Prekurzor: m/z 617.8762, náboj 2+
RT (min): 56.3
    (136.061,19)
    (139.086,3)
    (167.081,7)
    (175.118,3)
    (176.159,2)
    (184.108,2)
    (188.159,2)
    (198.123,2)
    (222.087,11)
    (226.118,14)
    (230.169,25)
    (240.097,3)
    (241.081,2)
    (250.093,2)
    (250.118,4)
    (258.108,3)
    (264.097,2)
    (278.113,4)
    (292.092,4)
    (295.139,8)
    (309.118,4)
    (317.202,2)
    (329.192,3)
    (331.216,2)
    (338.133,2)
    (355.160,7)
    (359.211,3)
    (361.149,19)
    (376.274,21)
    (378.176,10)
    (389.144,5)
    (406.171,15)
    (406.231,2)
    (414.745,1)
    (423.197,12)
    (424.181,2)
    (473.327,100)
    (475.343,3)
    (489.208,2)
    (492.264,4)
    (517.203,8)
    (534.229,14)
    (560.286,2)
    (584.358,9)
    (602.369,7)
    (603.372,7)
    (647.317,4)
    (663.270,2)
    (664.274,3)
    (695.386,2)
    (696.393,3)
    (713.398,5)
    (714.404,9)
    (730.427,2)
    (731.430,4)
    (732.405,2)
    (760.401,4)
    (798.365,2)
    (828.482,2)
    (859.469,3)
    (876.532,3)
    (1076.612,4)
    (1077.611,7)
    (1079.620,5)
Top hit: (tmt)-ESNSIVK(tmt)
Estimated confidence: toss-up, 45%
Other candidates: (tmt)-ENSSLVK(tmt) [toss-up, 40%]
Measured neutral mass: 1233.738 Da
Peak annotations, taking the likeliest candidate: 230.169 -> tag ion; 376.274 -> y1+; 760.401 -> b5+; 647.317 -> b4+; 876.532 -> y6+; 859.469 -> b6+; 359.211 -> b1+; 475.343 -> y2+; 560.286 -> b3+; 331.216 -> a1+; 732.405 -> a5+

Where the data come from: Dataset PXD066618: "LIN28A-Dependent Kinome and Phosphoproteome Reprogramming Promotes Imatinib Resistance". The analysed material came from Homo sapiens. Recorded for this sample: material: cells; medium: IMDM with GlutaMAX and 10% fetal bovine serum; extract: pSer/pThr phosphopeptides (Ti4+-IMAC). Digestion enzyme: trypsin. Instrument: Q Exactive Plus, HCD.